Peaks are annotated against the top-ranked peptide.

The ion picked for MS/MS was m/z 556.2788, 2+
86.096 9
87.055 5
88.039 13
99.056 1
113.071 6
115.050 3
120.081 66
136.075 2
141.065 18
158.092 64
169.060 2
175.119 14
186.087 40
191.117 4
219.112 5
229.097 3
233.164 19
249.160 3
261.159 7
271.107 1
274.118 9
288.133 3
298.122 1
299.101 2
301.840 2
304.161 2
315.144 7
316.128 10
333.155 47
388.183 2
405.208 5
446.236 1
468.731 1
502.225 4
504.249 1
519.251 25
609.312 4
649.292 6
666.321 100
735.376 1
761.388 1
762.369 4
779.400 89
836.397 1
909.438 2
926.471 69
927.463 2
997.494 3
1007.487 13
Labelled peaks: 175.119 y1, 304.161 y2, 405.208 y3, 519.251 y4, 666.321 y5, 779.400 y6, 926.471 y7, 186.087 b2, 333.155 b3, 446.236 b4, 388.183 y3-NH3, 502.225 y4-NH3, 649.292 y5-NH3, 761.388 y6-H2O, 762.369 y6-NH3, 909.438 y7-NH3, 169.060 b2-NH3, 315.144 b3-H2O, 316.128 b3-NH3, 87.055 a1, 158.092 a2, 191.117 int AF-CO, 219.112 int AF, 233.164 int FL-CO, 261.159 int FL, 86.096 imm L/I, 120.081 imm F
Putative IDs:
1) NAFLFNTER (confidence 0.99)
PTMs: none
Calculated mass: 1110.5458 Da
Precursor error: -2.5 ppm
Intensity explained: 87%
Cleavages seen: 7 of 8
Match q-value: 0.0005
Source protein: FAS1 domain-containing protein (SMACR_01367, A0A8S8ZUV7)
Location: 408-416
Organism: Sordaria macrospora
Neutral mass: 1110.543 Da
Termini: one end was not made by the enzyme
Order taken from the database: N1-A2

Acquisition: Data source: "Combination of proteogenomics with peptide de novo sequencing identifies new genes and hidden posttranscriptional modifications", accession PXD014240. Material from Sordaria macrospora was analysed. Experimental condition: strain: R19027 (wild type); genotype: wild type; genome: PRJNA391581; material: mycelium; time: 7 days; medium: BMM liquid medium; method: trypsin digestion, pH 8. The protease here was trypsin.